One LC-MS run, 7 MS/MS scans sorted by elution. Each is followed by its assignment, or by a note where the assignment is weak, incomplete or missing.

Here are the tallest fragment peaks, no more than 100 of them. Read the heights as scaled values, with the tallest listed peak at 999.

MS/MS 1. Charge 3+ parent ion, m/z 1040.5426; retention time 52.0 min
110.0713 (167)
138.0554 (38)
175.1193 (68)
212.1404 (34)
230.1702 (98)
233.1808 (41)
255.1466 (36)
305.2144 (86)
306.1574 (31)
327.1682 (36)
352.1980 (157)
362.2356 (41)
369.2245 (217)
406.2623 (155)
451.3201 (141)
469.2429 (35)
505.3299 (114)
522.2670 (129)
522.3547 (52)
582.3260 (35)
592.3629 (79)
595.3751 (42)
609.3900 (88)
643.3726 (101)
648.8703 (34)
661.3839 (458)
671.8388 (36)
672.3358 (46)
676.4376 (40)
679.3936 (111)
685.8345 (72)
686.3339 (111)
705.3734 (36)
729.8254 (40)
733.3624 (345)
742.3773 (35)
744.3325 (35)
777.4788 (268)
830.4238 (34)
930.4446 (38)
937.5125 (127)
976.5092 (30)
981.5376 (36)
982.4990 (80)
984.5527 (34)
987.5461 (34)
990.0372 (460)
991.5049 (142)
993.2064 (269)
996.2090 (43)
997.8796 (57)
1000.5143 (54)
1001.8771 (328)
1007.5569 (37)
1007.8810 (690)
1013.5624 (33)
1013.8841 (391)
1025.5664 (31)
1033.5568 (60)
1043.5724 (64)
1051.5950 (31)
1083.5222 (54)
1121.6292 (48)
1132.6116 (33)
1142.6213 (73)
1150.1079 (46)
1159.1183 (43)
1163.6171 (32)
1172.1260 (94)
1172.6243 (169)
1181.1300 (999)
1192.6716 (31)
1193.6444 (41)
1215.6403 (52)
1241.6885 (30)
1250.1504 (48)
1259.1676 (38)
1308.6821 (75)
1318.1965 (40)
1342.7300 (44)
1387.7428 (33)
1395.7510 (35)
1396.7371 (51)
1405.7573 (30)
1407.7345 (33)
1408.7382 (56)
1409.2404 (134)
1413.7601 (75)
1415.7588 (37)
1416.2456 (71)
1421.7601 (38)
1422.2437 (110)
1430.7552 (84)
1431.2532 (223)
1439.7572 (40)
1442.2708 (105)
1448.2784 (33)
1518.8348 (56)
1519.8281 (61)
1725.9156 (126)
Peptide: [TMTpro]-TVSS[Phospho]PPTSPRPGSAATVSASTSNIIPPR
P(correct): 65%
Other contenders: [TMTpro]-TVSSPPTS[Phospho]PRPGSAATVSASTSNIIPPR, 25%; [TMTpro]-TVSSPPT[Phospho]SPRPGSAATVSASTSNIIPPR, 10%
From protein: Signal recognition particle subunit SRP72 (SRP72, O76094)
Location: 618-645
Organism: Homo sapiens
Neutral mass: 3118.606 Da
Fragment matches (best match): 175.1193 (y1); 255.1466 (y2-NH3); 305.2144 (cleaved tag); 352.1980 (y3-NH3); 369.2245 (y3); 406.2623 (b1); 505.3299 (b2); 592.3629 (b3); 648.8703 (b10-H3PO4^2+); 661.3839 (b4-H3PO4); 984.5527 (y9); 990.0372 (y20^2+); 1007.8810 (parent-H3PO4^3+); 1033.5568 (y21^2+); 1043.5724 (b8-H3PO4); 1132.6116 (y23^2+); 1142.6213 (y11); 1172.1260 (y24-H2O^2+); 1172.6243 (y24-NH3^2+); 1181.1300 (y24^2+); 1215.6403 (y25-H3PO4^2+); 1241.6885 (y12); 1259.1676 (y26-H3PO4^2+); 1308.6821 (y27-H3PO4^2+); 1342.7300 (y13); 1395.7510 (y14-H2O); 1396.7371 (y14-NH3); 1413.7601 (y14); 1725.9156 (y18)

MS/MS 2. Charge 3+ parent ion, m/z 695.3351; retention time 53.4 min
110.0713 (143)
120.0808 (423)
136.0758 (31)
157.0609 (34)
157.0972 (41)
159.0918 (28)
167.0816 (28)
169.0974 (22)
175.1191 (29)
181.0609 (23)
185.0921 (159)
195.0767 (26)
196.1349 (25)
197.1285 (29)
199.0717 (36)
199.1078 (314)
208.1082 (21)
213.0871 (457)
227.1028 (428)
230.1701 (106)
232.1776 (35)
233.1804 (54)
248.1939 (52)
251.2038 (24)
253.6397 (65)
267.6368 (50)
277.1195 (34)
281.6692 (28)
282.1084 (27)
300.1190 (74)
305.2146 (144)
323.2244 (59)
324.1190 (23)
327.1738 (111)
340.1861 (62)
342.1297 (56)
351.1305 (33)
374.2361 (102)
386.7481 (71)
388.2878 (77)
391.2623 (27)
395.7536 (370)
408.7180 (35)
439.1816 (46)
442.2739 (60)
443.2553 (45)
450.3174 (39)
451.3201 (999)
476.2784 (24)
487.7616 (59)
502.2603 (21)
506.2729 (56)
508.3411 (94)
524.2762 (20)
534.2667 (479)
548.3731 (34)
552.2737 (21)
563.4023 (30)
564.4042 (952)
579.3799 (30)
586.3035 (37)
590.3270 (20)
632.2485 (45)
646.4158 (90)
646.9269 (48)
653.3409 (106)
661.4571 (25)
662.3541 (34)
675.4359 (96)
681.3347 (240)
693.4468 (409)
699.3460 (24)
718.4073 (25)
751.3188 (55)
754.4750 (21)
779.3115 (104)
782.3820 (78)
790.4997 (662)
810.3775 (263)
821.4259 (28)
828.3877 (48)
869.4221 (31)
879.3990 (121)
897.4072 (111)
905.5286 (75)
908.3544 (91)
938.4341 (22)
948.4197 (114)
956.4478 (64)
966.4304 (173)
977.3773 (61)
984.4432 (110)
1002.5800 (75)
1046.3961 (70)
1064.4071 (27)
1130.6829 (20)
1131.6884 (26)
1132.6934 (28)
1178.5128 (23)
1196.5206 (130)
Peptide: [TMTpro]-S[Phospho]C[Carbamidomethyl]FESSPDPELK[TMTpro]
P(correct): 99%
Other contenders: none
Mods: a TMTpro tag on the N-terminus, phosphorylation on S1, carbamidomethylation on C2 and a TMTpro tag on K12
From protein: Serine/arginine repetitive matrix protein 2 (SRRM2, Q9UQ35)
Location: 871-882
Organism: Homo sapiens
Neutral mass: 2082.983 Da
Fragment matches: 120.0808 (imm(F)); 157.0972 (int(SP-CO)); 167.0816 (int(SP-H2O)); 185.0921 (int(SP)); 199.1078 (int(PE-CO)); 213.0871 (int(PD)); 227.1028 (int(PE)); 277.1195 (int(FE)); 282.1084 (int(SPD-H2O)); 300.1190 (int(SPD)); 305.2146 (cleaved tag); 324.1190 (int(DPE-H2O)); 340.1861 (int(PEL)); 342.1297 (int(DPE)); 386.7481 (y4-H2O^2+); 395.7536 (y4^2+); 439.1816 (int(PDPE)); 451.3201 (y1); 534.2667 (b2-H3PO4); 564.4042 (y2); 632.2485 (b2); 653.3409 (y9^2+); 675.4359 (y3-H2O); 681.3347 (b3-H3PO4); 693.4468 (y3); 751.3188 (a3); 779.3115 (b3); 790.4997 (y4); 810.3775 (b4-H3PO4); 897.4072 (b5-H3PO4); 905.5286 (y5); 908.3544 (b4); 977.3773 (b5-H2O); 984.4432 (b6-H3PO4); 1002.5800 (y6); 1064.4071 (b6-H2O); 1196.5206 (b8-H3PO4)

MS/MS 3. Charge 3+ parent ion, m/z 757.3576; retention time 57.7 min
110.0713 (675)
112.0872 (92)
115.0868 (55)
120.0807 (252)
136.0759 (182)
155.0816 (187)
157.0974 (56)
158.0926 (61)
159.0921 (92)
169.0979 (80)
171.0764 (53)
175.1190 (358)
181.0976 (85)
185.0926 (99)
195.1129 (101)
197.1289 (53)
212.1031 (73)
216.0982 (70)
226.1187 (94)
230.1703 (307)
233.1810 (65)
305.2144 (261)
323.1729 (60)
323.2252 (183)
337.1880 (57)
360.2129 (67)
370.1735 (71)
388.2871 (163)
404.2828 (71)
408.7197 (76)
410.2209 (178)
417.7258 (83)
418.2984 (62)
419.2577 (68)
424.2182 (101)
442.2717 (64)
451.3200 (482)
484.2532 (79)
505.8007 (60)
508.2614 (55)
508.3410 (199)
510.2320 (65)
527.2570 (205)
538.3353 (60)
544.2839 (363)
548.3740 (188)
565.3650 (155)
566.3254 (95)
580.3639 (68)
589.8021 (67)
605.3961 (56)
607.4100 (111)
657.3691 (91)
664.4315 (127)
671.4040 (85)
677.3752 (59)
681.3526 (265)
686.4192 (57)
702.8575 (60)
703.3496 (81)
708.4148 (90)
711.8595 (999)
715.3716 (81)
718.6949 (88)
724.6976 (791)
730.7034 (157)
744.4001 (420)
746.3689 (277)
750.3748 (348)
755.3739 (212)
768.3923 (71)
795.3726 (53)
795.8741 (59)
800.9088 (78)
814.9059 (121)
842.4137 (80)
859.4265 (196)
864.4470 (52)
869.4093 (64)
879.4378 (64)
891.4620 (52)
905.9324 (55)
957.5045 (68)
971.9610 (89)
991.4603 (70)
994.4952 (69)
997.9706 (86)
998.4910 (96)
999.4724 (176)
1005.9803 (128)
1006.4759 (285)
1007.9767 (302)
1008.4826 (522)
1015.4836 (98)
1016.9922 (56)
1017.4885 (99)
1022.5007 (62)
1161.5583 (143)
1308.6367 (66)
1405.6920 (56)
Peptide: [TMTpro]-GGFDS[Phospho]PFYRDSLPGSQR
P(correct): 99%
Other contenders: none
Mods: a TMTpro tag on the N-terminus and phosphorylation on S5
From protein: Hamartin (TSC1, Q92574)
Location: 501-517
Organism: Homo sapiens
Neutral mass: 2269.051 Da
Fragment matches: 112.0872 (imm(R-NH3)); 120.0807 (imm(F)); 136.0759 (imm(Y)); 155.0816 (int(PG)); 158.0926 (y1-NH3); 175.1190 (y1); 216.0982 (int(SQ)); 305.2144 (cleaved tag); 370.1735 (int(PGSQ)); 419.2577 (b2); 527.2570 (y5-NH3); 538.3353 (a3); 544.2839 (y5); 566.3254 (b3); 589.8021 (y10^2+); 657.3691 (y6); 681.3526 (b4); 702.8575 (y12-H2O^2+); 703.3496 (y12-NH3^2+); 711.8595 (y12^2+); 724.6976 (parent-H3PO4^3+); 744.4001 (y7); 746.3689 (y13-H3PO4^2+); 750.3748 (b5-H3PO4); 814.9059 (b12-H3PO4^2+); 859.4265 (y8); 905.9324 (y16-H3PO4^2+); 994.4952 (b7-H3PO4); 1161.5583 (y10-NH3); 1308.6367 (y11-NH3); 1405.6920 (y12-NH3)

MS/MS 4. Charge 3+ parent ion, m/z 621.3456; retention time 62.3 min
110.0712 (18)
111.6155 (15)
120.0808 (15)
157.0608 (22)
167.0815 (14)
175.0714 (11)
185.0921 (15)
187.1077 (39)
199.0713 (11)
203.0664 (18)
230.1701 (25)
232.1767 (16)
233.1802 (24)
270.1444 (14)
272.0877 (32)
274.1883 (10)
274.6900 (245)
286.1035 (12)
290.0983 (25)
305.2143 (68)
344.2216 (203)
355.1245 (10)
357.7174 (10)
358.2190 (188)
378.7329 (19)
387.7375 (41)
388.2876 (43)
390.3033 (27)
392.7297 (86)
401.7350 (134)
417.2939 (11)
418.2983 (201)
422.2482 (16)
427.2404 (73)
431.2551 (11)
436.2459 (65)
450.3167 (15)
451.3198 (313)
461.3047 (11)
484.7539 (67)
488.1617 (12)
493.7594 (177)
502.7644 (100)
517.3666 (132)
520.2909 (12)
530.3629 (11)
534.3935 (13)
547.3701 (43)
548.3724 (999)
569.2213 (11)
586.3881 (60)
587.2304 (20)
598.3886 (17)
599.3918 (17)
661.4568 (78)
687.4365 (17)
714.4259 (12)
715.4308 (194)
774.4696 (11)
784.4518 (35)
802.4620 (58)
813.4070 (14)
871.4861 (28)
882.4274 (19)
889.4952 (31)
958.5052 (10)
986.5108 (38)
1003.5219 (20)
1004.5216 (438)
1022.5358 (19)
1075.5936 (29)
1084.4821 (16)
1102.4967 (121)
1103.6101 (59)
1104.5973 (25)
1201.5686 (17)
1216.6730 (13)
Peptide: [TMTpro]-LVS[Phospho]ESSDVLPK[TMTpro]
P(correct): 99%
Other contenders: none
Mods: a TMTpro tag on the N-terminus, phosphorylation on S3 and a TMTpro tag on K11
From protein: Keratin, type II cytoskeletal 8 (KRT8, P05787)
Location: 473-483
Organism: Homo sapiens
Neutral mass: 1861.015 Da
Fragment matches: 157.0608 (int(SS-H2O)); 175.0714 (int(SS)); 203.0664 (int(SD)); 272.0877 (int(SSD-H2O)); 274.6900 (y2^2+); 290.0983 (int(SSD)); 305.2143 (cleaved tag); 390.3033 (a1); 418.2983 (b1); 451.3198 (y1); 517.3666 (b2); 530.3629 (y2-H2O); 548.3724 (y2); 586.3881 (b3-H3PO4); 661.4568 (y3); 715.4308 (b4-H3PO4); 802.4620 (b5-H3PO4); 813.4070 (b4); 882.4274 (b5-H2O); 889.4952 (b6-H3PO4); 1004.5216 (b7-H3PO4); 1084.4821 (b7-H2O); 1102.4967 (b7); 1201.5686 (b8); 1216.6730 (b9-H3PO4)

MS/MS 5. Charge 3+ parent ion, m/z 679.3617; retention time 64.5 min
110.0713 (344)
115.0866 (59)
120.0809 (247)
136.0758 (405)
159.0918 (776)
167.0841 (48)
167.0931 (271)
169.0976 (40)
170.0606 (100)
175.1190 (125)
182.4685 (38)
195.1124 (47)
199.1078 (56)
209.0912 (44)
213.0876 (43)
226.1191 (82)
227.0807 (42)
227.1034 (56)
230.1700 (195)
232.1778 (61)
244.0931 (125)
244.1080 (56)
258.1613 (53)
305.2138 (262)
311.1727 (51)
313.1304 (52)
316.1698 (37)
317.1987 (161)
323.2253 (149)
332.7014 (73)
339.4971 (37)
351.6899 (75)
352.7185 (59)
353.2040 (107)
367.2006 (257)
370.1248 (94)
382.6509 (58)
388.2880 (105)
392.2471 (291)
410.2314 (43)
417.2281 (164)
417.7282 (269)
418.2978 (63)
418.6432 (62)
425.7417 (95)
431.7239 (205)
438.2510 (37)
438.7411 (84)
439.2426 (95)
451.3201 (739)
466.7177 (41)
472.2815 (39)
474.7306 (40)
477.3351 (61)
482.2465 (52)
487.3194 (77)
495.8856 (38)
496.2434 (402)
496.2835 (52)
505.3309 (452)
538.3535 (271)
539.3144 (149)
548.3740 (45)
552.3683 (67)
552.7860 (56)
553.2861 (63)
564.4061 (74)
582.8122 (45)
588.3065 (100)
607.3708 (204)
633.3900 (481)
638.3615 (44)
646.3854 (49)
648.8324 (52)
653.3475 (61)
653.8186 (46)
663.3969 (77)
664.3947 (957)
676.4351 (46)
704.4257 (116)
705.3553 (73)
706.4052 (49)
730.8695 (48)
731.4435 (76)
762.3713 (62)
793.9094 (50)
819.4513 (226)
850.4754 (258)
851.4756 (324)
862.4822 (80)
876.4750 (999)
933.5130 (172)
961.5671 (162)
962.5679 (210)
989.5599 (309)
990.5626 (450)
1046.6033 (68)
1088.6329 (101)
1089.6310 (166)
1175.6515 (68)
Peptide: [TMTpro]-SIQADGLVWGS[Phospho]SK[TMTpro]
P(correct): 98%
Other contenders: none
Mods: a TMTpro tag on the N-terminus, phosphorylation on S11 and a TMTpro tag on K13
From protein: Elongation factor 1-beta (EEF1B2, P24534)
Location: 164-176
Organism: Homo sapiens
Neutral mass: 2035.063 Da
Fragment matches: 159.0918 (imm(W)); 244.0931 (int(ADG)); 244.1080 (int(WG)); 305.2138 (cleaved tag); 332.7014 (y4-H3PO4^2+); 392.2471 (b1); 425.7417 (y5-H3PO4^2+); 451.3201 (y1); 474.7306 (y5^2+); 477.3351 (a2); 487.3194 (b2-H2O); 505.3309 (b2); 538.3535 (y2); 607.3708 (y3-H3PO4); 633.3900 (b3); 664.3947 (y4-H3PO4); 676.4351 (a4); 704.4257 (b4); 705.3553 (y3); 762.3713 (y4); 819.4513 (b5); 850.4754 (y5-H3PO4); 876.4750 (b6); 961.5671 (a7); 989.5599 (b7); 1088.6329 (b8)

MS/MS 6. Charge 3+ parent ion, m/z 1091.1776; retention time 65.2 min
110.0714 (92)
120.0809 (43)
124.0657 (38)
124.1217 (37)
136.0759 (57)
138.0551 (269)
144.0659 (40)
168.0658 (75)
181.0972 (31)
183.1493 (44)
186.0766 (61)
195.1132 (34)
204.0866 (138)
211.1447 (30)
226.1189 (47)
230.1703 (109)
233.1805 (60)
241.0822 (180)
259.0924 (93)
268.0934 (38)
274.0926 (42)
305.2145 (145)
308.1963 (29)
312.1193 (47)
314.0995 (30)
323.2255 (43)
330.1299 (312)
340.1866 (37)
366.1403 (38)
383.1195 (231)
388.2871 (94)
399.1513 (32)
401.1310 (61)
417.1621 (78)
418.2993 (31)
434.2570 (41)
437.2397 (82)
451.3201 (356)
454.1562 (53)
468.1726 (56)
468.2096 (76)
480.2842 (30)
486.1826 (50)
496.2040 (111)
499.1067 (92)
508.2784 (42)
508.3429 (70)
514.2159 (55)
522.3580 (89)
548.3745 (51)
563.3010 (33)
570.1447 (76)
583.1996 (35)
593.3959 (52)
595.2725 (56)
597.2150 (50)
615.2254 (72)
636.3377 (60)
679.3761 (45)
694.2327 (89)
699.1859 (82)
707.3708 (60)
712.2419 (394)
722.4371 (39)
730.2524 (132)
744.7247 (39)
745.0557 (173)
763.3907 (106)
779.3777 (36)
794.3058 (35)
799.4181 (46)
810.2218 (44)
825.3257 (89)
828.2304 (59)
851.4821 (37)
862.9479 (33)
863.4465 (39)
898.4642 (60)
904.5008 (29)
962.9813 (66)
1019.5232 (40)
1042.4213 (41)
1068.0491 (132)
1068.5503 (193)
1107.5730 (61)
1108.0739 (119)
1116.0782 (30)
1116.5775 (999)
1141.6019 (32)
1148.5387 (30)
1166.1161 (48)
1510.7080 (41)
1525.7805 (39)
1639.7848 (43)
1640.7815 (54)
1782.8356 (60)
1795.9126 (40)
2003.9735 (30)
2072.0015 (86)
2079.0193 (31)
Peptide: [Acetyl]-SEASS[Phospho]EDLVPPLEAGAAPYREEEEAAK[TMTpro]
P(correct): 95%
Other contenders: none
Mods: acetylation on the N-terminus, phosphorylation on S5 and a TMTpro tag on K27
From protein: Tumor necrosis factor alpha-induced protein 2 (TNFAIP2, Q03169)
Location: 2-28
Organism: Homo sapiens
Neutral mass: 3270.511 Da
Fragment matches: 136.0759 (imm(Y)); 183.1493 (int(PL-CO)); 195.1132 (int(PP)); 211.1447 (int(PL)); 241.0822 (b2-H2O); 259.0924 (b2); 305.2145 (cleaved tag); 308.1963 (int(PPL)); 312.1193 (b3-H2O); 330.1299 (b3); 340.1866 (int(PLE)); 399.1513 (b4-H2O); 417.1621 (b4); 437.2397 (int(PPLE)); 451.3201 (y1); 486.1826 (b5-H3PO4); 499.1067 (int(SS[Phospho]ED)); 508.2784 (int(PPLEA)); 522.3580 (y2); 593.3959 (y3); 615.2254 (b6-H3PO4); 722.4371 (y4); 730.2524 (b7-H3PO4); 763.3907 (y10^2+); 810.2218 (b7-H2O); 828.2304 (b7); 851.4821 (y5); 862.9479 (y13^2+); 863.4465 (y13^2+ isotope); 898.4642 (y14^2+); 962.9813 (y15^2+); 1019.5232 (y16^2+); 1068.0491 (y17^2+); 1068.5503 (y17^2+ isotope); 1107.5730 (y18-H2O^2+); 1108.0739 (y18-NH3^2+); 1116.5775 (y18^2+); 1166.1161 (y19^2+); 1525.7805 (y10); 1795.9126 (y14)

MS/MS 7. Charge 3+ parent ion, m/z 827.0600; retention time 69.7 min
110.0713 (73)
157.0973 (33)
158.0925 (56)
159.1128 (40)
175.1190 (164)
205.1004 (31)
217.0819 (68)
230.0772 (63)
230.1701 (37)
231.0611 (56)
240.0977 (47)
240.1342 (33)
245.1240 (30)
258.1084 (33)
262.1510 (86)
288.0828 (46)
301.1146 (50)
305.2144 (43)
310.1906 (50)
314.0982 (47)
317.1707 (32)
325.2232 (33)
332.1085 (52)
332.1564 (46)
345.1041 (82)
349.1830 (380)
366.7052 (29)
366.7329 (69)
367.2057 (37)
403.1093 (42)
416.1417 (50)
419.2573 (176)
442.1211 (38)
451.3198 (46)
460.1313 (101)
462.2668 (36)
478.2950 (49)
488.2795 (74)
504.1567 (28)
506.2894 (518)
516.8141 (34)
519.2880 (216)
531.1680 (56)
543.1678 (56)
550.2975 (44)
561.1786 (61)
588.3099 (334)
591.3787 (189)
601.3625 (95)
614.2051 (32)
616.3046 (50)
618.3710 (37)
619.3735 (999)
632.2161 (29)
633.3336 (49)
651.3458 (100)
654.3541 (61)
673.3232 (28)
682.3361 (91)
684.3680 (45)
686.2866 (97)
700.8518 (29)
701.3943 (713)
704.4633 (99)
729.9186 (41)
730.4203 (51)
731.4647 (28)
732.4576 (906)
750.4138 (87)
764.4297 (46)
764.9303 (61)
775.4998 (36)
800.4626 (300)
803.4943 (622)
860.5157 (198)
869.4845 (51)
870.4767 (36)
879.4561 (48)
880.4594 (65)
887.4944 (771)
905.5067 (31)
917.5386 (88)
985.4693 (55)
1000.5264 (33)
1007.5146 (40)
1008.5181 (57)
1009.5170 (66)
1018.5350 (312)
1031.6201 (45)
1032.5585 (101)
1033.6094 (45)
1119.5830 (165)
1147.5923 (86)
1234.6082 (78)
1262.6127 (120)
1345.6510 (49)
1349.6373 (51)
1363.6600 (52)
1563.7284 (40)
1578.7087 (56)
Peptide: [TMTpro]-NSLLAGGDDDTMSVIS[Phospho]GISSR
P(correct): 99%
Other contenders: none
Mods: a TMTpro tag on the N-terminus and phosphorylation on S16
From protein: Cohesin subunit SA-2 (STAG2, Q8N3U4)
Location: 1046-1066
Organism: Homo sapiens
Neutral mass: 2478.158 Da
Fragment matches: 158.0925 (y1-NH3); 175.1190 (y1); 217.0819 (int(DT)); 230.0772 (int(GGD)); 231.0611 (int(DD)); 245.1240 (y2-NH3); 262.1510 (y2); 288.0828 (int(GDD)); 301.1146 (int(AGGD)); 305.2144 (cleaved tag); 314.0982 (int(DDT-H2O)); 332.1085 (int(DDT)); 332.1564 (y3-NH3); 345.1041 (int(GGDD)); 349.1830 (y3); 403.1093 (int(GDDD)); 419.2573 (b1); 462.2668 (y4); 478.2950 (a2); 488.2795 (b2-H2O); 506.2894 (b2); 519.2880 (y5); 588.3099 (y6-H3PO4); 591.3787 (a3); 601.3625 (b3-H2O); 619.3735 (b3); 686.2866 (y6); 701.3943 (y7-H3PO4); 704.4633 (a4); 732.4576 (b4); 775.4998 (a5); 800.4626 (y8-H3PO4); 803.4943 (b5); 860.5157 (b6); 887.4944 (y9-H3PO4); 917.5386 (b7); 985.4693 (y9); 1018.5350 (y10-H3PO4); 1032.5585 (b8); 1119.5830 (y11-H3PO4); 1147.5923 (b9); 1234.6082 (y12-H3PO4); 1262.6127 (b10); 1345.6510 (b11-H2O); 1349.6373 (y13-H3PO4); 1363.6600 (b11); 1563.7284 (b13-H2O); 1578.7087 (y16-H3PO4)

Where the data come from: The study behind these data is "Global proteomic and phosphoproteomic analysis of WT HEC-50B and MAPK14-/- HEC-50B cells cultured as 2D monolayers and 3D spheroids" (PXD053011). The sample material stems from Homo sapiens. Recorded for this sample: strain: HEC-50B; material: cells; time: 12 days culture; extract: phosphopeptides (Fe-NTA enrichment); mixed conditions: wild type and MAPK14 knockout, 2D monolayer and 3D spheroid; fraction: 2. Proteins were digested with trypsin. The peptide ions were fragmented by HCD; the mass spectrometer was Orbitrap Exploris 480.